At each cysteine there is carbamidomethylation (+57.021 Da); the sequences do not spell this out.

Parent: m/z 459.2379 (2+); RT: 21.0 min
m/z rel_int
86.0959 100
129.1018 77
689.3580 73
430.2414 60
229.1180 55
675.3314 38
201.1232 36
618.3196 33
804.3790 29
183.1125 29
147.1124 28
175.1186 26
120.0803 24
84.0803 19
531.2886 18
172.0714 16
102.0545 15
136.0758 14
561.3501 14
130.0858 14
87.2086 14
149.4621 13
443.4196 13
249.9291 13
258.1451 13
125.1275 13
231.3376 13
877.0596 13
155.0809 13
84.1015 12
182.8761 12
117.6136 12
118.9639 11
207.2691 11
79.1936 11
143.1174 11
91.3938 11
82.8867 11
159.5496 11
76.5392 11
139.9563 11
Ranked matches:
#1 LDASTPGTR, 99%
PTMs: none
Precursor mass error: -0.2 ppm
Backbone bonds with an ion: 6 of 8
Neutral mass: 916.461 Da
Peak annotations:
m/z 86.0959: Imm-L/I
m/z 155.0809: internal PG
m/z 175.1186: y(1)
m/z 201.1232: a(2)
m/z 229.1180: b(2)
m/z 430.2414: y(4)
m/z 531.2886: y(5)
m/z 618.3196: y(6)
m/z 689.3580: y(7)
m/z 804.3790: y(8)

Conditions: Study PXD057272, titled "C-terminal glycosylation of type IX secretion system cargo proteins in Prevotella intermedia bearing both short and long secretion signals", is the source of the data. Taxonomy: Prevotella intermedia ATCC 25611 = DSM 20706. Conditions of this sample: strain: ATCC 25611; medium: brain-heart infusion and tryptic soy broth with hemin, vitamin K and cysteine; time: 24 h growth. The digest was prepared with trypsin. Instrument: Orbitrap Fusion Lumos.